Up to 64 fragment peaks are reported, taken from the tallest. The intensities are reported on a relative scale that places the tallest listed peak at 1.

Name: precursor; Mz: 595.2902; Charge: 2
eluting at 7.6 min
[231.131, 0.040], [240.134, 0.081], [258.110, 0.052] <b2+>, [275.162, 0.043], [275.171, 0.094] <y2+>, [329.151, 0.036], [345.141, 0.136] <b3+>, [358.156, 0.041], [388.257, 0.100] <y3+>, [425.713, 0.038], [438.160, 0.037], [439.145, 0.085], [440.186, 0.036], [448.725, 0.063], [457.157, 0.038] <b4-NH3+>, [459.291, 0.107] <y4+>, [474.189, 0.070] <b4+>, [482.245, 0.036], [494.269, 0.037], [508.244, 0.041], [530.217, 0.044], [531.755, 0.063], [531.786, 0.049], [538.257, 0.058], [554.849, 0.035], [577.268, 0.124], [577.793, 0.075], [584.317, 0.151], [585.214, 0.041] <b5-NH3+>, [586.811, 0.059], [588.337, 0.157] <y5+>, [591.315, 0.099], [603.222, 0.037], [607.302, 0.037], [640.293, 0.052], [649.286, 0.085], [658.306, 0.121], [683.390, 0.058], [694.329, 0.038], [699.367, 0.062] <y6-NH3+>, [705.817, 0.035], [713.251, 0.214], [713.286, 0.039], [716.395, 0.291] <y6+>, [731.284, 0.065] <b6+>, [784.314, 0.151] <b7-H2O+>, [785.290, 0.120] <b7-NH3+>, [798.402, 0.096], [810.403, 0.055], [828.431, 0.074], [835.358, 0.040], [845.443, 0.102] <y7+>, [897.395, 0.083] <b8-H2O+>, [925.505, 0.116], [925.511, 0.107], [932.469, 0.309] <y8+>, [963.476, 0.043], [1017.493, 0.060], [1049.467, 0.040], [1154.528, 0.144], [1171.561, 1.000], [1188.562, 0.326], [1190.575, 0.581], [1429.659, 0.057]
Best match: QESEQEAIQK (confidence 99%)
Mods: none
Calculated monoisotopic mass: 1188.5622 Da
Residues the ladder does not order: Q1-E2, Q9-K10

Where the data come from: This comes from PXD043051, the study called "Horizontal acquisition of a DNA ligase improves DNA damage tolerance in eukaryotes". The sample material stems from Adineta vaga. Digestion: trypsin. Tandem mass spectra were obtained on timsTOF Pro.